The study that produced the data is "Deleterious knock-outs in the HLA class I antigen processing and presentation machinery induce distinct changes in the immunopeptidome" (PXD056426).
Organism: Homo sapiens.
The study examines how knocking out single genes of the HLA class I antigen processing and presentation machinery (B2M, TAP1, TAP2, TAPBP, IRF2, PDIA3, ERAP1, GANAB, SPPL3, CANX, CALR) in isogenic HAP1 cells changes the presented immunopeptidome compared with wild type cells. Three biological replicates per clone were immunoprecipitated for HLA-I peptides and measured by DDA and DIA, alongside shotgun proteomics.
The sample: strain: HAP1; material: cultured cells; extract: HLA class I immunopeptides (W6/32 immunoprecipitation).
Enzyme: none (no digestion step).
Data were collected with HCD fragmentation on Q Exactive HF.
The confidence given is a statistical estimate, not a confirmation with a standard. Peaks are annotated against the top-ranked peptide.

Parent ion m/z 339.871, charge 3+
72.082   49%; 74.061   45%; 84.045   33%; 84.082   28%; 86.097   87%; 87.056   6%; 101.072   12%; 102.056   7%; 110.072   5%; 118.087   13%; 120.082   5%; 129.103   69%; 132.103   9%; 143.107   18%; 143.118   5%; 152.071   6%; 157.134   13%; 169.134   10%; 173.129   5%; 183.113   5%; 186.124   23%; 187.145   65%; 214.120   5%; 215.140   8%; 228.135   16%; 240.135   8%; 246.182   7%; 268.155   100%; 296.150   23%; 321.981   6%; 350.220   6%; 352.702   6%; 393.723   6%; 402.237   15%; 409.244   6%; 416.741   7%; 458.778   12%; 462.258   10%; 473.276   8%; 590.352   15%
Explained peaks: 118.087 (y(1) +V) | 246.182 (y(2) +K) | 462.258 (y(4) +SE) | 590.352 (y(5) +K) | 402.237 (y(7)++ +NV) | 458.778 (y(8)++ +L) | 215.140 (b(2) +TL) | 393.723 (y(7)-NH3++) | 74.061 (a(1)) | 187.145 (a(2)) | 186.124 (internal-NV-CO) | 214.120 (internal-NV) | 228.135 (internal-LN) | 473.276 (internal-KSEK) | 72.082 (immonium V) | 84.045 (immonium E-H2O) | 84.082 (immonium K-NH3) | 86.097 (immonium L/I) | 87.056 (immonium N) | 102.056 (immonium E)
Top hit: TLNVKSEKV
Posterior probability: 99%
Formula: C44H80N12O15
Calculated monoisotopic mass: 1016.5866 Da
Source protein: Flotillin-1 (FLOT1, O75955)
Species: Homo sapiens
Residues whose order the peaks leave open: N3-V4, S6-E7